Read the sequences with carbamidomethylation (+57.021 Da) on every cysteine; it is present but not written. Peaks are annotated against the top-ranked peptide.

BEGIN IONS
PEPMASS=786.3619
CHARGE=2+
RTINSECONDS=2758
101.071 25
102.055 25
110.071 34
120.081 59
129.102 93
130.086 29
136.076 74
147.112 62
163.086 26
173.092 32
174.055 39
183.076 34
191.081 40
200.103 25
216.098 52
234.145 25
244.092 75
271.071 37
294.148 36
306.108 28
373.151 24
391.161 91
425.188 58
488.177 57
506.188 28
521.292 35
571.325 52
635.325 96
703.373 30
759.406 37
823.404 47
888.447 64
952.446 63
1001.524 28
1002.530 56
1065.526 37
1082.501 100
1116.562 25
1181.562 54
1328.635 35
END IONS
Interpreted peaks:
ion	m/z
Imm-E	102.055
Imm-F	120.081
y1-H2O	129.102
y1-NH3	130.086
y1	147.112
a2	216.098
y2	234.145
b2	244.092
b3-H2O	373.151
b3	391.161
y5	521.292
y10	1082.501
y11	1181.562
y12	1328.635
Best match: NEFVSDEMVSLSSK
Chance of being right: 85%
Modifications: none | Chemical formula: C66H106N16O26S | Calculated monoisotopic mass: 1570.7185 Da | Error: -5.9 ppm | Bonds covered: 6 of 13 | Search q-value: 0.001 | Protein's organism: Homo sapiens

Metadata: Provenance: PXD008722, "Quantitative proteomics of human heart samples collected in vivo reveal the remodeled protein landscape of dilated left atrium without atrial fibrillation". Organism of origin: Homo sapiens. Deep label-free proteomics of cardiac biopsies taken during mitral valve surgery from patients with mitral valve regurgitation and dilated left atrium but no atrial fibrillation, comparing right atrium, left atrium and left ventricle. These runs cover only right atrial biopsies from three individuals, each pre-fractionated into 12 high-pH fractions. Recorded for this sample: material: right atrium biopsy; clinical group: mitral valve regurgitation; fraction: 1. Proteins were digested with trypsin. Instrument: Q Exactive, HCD.